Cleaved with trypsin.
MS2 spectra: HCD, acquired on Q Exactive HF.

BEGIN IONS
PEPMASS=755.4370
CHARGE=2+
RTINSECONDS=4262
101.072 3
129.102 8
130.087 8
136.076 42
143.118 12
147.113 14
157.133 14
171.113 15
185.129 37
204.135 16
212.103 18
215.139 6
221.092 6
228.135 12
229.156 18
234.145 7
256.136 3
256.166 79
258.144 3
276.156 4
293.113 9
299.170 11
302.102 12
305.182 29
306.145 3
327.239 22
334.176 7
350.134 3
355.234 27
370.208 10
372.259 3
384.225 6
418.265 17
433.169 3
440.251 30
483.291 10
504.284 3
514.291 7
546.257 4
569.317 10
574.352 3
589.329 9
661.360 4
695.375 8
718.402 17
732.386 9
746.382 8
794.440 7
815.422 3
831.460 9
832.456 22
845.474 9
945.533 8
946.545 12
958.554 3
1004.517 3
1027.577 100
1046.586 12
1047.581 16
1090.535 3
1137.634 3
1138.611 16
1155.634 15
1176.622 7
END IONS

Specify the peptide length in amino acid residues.
Residues: 14.

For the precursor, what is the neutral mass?
Using (m/z − 1.00728) × 2, the mass is 1508.859 Da.

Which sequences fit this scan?
  ALAVQPVLEQQVSK: secure

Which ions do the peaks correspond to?
147.113 [y1], 234.145 [y2], 589.329 [y5], 831.460 [y7], 1027.577 [y9], 514.291 [y9^2], 1155.634 [y10], 185.129 [b2], 256.166 [b3], 355.234 [b4], 483.291 [b5], 129.102 [y1-H2O], 130.087 [y1-NH3], 1137.634 [y10-H2O], 1138.611 [y10-NH3], 569.317 [y10-H2O^2], 157.133 [a2], 327.239 [a4], 143.118 [int AV-CO], 171.113 [int AV], 228.135 [int VQ], 299.170 [int AVQ], 695.375 [int PVLEQQ], 101.072 [imm(Q)]

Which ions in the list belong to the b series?
b2, b3, b4 and b5.